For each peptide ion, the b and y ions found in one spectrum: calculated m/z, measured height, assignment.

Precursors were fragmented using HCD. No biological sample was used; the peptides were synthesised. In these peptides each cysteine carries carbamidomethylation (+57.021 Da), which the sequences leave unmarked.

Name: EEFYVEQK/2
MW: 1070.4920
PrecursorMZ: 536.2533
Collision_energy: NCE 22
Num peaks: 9
147.11 17 y1
259.09 100 b2
275.17 7 y2
404.21 20 y3
406.16 4 b3
407.21 16 y6++
503.28 38 y4
666.35 28 y5
813.41 18 y6

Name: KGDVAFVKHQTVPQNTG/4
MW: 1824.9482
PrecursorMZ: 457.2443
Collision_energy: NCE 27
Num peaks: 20
177.09 40 y2
186.12 4 b2
301.15 9 b3
370.87 4 b10+++
400.22 40 b4
404.56 18 b11+++
437.58 38 b12+++
469.93 24 b13+++
471.26 31 b5
491.78 7 b9++
512.62 46 b14+++
550.63 19 b15+++
555.81 7 b10++
584.31 10 b16+++
606.33 33 b11++
618.32 16 b6
655.86 100 b12++
704.39 11 b13++
717.39 21 b7
768.42 23 b14++

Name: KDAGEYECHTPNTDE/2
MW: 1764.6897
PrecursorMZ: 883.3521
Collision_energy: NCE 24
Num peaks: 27
244.13 12 b2
263.09 2 y2
315.17 5 b3
364.14 3 y3
372.19 2 b4
478.18 2 y4
501.23 12 b5
545.72 2 b9++
575.23 100 y5
596.24 5 b10++
664.29 8 b6
676.28 24 y6
701.79 23 b12++
752.31 29 b13++
761.79 3 y13++
793.34 14 b7
809.83 95 b14++
813.34 7 y7
819.30 5 y14++
953.37 7 b8
973.37 13 y8
1090.43 21 b9
1102.41 7 y9
1191.47 58 b10
1265.47 7 y10
1451.54 2 y12
1522.58 2 y13

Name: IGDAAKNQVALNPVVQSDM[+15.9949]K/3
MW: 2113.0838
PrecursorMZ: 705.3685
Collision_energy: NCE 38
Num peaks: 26
147.11 32 y1
171.11 40 b2
286.14 62 b3
294.15 98 y2
357.18 22 b4
399.71 38 b8++
409.18 16 y3
428.21 33 b5
449.24 17 b9++
460.23 27 y8++
484.76 7 b10++
496.21 56 y4
541.30 29 b11++
556.31 21 b6
598.33 7 b12++
624.27 35 y5
670.35 21 b7
723.33 100 y6
798.41 100 b8
822.40 30 y7
897.48 33 b9
919.46 82 y8
968.52 54 b10
1033.50 17 y9
1081.60 13 b11
1195.64 10 b12

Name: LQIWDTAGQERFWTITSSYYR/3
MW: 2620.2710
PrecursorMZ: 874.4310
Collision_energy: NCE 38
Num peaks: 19
175.12 38 y1
242.15 100 b2
338.18 4 y2
355.23 7 b3
501.25 3 y3
588.28 7 y4
675.31 8 y5
740.37 12 y11++
776.36 13 y6
889.44 9 y7
897.43 51 y14++
932.95 11 y15++
983.48 47 y16++
990.49 15 y8
1040.99 25 y17++
1134.03 33 y18++
1176.57 9 y9
1190.57 22 y19++
1323.64 8 y10

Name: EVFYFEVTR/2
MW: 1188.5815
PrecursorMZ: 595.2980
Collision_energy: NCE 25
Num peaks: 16
175.12 3 y1
229.12 31 b2
276.17 8 y2
326.18 2 y5++
375.24 13 y3
376.19 13 b3
407.71 7 y6++
481.24 16 y7++
504.28 37 y4
530.78 1 y8++
539.25 3 b4
651.35 100 y5
686.32 1 b5
814.41 60 y6
961.48 73 y7
1060.55 1 y8

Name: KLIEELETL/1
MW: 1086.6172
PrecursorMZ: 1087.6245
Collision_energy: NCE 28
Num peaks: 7
355.27 9 b3
484.31 21 b4
613.36 43 b5
726.44 64 b6
846.45 4 y7
855.48 100 b7
956.53 74 b8

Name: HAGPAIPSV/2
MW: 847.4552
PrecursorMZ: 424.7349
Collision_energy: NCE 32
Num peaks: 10
118.09 9 y1
182.09 1 b4++
205.12 30 y2
209.10 53 b2
266.12 14 b3
302.17 100 y3
415.26 1 y4
434.21 74 b5
547.30 95 b6
731.38 2 b8

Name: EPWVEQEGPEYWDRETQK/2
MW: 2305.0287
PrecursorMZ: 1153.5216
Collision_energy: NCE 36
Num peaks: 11
147.11 21 y1
227.10 41 b2
376.22 21 y3
413.18 44 b3
512.25 28 b4
661.36 100 y5
962.47 21 y7
1125.53 52 y8
1408.65 87 y11
1537.69 37 y12
1794.79 22 y14

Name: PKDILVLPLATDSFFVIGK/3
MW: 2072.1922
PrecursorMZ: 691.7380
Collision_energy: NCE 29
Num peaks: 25
147.11 17 y1
204.13 31 y2
226.15 6 b2
282.18 18 y5++
317.22 26 y3
341.18 6 b3
390.25 6 b7++
416.29 8 y4
438.78 17 b8++
454.27 7 b4
495.32 11 b9++
507.27 8 y9++
563.36 9 y5
567.35 19 b5
647.86 92 y12++
666.42 62 b6
704.40 12 y13++
710.42 17 y6
779.50 100 b7
797.46 21 y7
912.48 35 y8
1013.53 55 y9
1084.57 50 y10
1197.65 13 y11
1294.70 27 y12

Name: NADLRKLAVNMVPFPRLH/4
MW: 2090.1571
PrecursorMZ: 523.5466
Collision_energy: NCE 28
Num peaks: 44
156.08 10 y1
186.09 10 b2
261.66 5 y4++
269.16 1 y2
301.11 4 b3
349.70 1 b6++
365.88 3 b10+++
383.72 37 y6++
403.89 1 y10+++
406.24 2 b7++
409.56 3 b11+++
414.20 2 b4
425.26 1 y3
433.26 6 y7++
441.76 1 b8++
442.58 2 b12+++
474.93 1 b13+++
491.30 3 b9++
498.78 1 y8++
522.31 49 y4
523.96 4 b14+++
548.32 42 b10++
555.80 4 y9++
556.31 4 b15+++
570.30 2 b5
597.69 1 y15+++
605.33 16 y10++
608.34 2 b16+++
613.84 52 b11++
636.03 4 y16+++
640.85 3 y11++
646.04 2 b17+++
659.71 2 y17+++
663.37 21 b12++
669.38 7 y5
698.39 2 b6
711.90 1 b13++
766.44 100 y6
785.43 1 b14++
811.48 1 b7
865.50 2 y7
882.52 1 b8
981.58 1 b9
996.54 1 y8

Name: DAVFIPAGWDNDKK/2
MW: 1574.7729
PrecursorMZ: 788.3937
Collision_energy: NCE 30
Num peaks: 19
147.11 1 y1
187.07 11 b2
275.21 3 y2
286.14 60 b3
390.23 1 y3
433.21 31 b4
504.28 5 y4
515.75 16 y9++
546.29 4 b5
572.29 3 y10++
619.30 3 y5
645.83 1 y11++
695.36 1 y12++
805.38 1 y6
862.41 6 y7
933.44 4 y8
1030.50 100 y9
1143.58 11 y10
1290.65 9 y11